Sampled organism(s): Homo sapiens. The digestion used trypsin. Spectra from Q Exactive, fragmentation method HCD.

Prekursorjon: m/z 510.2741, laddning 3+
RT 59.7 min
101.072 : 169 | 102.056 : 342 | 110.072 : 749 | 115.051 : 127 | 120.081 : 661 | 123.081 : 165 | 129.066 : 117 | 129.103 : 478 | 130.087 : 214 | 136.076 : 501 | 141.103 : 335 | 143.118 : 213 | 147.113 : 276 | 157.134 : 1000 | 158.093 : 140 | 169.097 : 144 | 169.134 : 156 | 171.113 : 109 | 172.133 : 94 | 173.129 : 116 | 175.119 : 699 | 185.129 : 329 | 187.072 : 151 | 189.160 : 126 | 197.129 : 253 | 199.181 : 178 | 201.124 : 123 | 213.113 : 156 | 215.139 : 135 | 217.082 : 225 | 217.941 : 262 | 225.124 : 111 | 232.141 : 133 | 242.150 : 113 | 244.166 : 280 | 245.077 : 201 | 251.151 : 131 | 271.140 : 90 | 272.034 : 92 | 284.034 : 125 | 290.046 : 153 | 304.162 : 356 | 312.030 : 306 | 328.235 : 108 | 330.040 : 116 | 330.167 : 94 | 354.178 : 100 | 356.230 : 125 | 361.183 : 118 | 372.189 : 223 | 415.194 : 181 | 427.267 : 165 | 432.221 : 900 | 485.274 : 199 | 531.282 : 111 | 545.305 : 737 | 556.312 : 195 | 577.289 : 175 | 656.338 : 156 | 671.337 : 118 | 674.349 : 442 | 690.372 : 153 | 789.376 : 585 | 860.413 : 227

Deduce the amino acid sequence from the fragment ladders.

The precursor, m/z 510.2741 with charge state 3+, has neutral mass 1527.800 Da.

With water plus a proton (19.018) as the starting point, the y ladder from the C-terminus reads:
y1 175.119: +156.101 = R
y2 304.162: +129.043 = E
y3 432.221: +128.059 = Q
y4 545.305: +113.084 = L/I
y5 674.349: +129.044 = E
y6 789.376: +115.027 = D
y7 860.413: +71.037 = A
Remainder from the last y ion to MH+: 668.39 = a stretch that the mass alone does not identify

The b ladder begins at 1.007 (a proton) and is read from the N-terminus:
b2 185.129: +184.122 = perhaps A + L/I (order unknown)
b? 427.267: +242.138 = perhaps E + L/I, or K + N (order unknown)
b? 556.312: +129.045 = E

b 556.312 plus y 860.413 differs from the neutral mass plus two protons by 113.09 = L/I

Reading, N- to C-terminus: <gap 184.122><gap 242.138>ELADELQER (unresolved stretches are given as masses). L = Leu or Ile.

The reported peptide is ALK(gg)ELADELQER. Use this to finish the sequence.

- AL: calculated 184.121, observed 184.122
- K(gg): calculated 242.138, observed 242.138
Peptide mass: 1527.789 Da (calculated).

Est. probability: 90%
Matched peaks: 175.119 is y1 | 304.162 is y2 | 432.221 is y3 | 545.305 is y4 | 674.349 is y5 | 789.376 is y6 | 860.413 is y7 | 185.129 is b2 | 427.267 is b3 | 556.312 is b4 | 158.093 is y1-NH3 | 415.194 is y3-NH3 | 656.338 is y5-H2O | 157.134 is a2 | 485.274 is int LK(gg)E | 101.072 is immonium Q | 102.056 is immonium E